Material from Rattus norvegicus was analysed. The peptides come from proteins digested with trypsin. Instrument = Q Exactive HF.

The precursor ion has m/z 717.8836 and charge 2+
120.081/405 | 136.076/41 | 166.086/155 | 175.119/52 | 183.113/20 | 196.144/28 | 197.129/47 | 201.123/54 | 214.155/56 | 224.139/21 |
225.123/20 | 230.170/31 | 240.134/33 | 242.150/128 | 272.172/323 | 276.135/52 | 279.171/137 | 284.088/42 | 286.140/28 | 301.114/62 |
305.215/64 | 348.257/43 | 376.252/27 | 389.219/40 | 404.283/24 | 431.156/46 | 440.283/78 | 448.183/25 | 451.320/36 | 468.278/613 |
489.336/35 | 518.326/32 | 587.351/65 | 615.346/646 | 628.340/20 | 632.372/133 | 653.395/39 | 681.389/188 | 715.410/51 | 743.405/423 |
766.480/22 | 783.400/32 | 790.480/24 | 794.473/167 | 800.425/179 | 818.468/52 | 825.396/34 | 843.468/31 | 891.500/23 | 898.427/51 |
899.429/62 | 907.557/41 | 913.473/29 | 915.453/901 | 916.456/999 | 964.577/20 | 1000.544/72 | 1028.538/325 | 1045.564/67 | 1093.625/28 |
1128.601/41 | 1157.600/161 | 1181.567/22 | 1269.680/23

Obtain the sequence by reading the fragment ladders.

Given a precursor m/z of 717.8836 and a charge of 2+, the neutral mass equals 1433.753 Da.

b series read N-terminus first; origin at a proton (1.007):
b1 468.278: +467.271 = Y with the terminal +304.21
b2 615.346: +147.068 = F
b3 743.405: +128.059 = Q
b4 800.425: +57.020 = G
b5 915.453: +115.028 = D
b6 1028.538: +113.085 = L/I
b8 1269.680: +241.142 = a mass that would fit L/I + Q
Last b -> MH+ - H2O (whole peptide): 147.07 = F

These singly charged ions give only part of the sequence: [TMTpro]-YFQGDL<241.142>F. Any L could be I.

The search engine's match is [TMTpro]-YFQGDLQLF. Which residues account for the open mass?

Gap 241.142 -> QL (241.143)
Peptide mass: 1433.752 Da (calculated).

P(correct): 99%
Annotated peaks:
mz,ion
166.09,y(1)
279.17,y(2)
468.28,b(1)
615.35,b(2)
743.41,b(3)
800.43,b(4)
915.45,b(5)
1028.54,b(6)
1269.68,b(8)
389.22,y(3)-H2O
783.40,b(4)-NH3
898.43,b(5)-NH3
440.28,a(1)
587.35,a(2)
715.41,a(3)
1000.54,a(6)
214.16,internal-LQ-CO
242.15,internal-LQ
276.14,internal-FQ
286.14,internal-GDL
301.11,internal-QGD
448.18,internal-FQGD
120.08,Imm-F
136.08,Imm-Y
305.22,whole tag
916.46,b(5)+i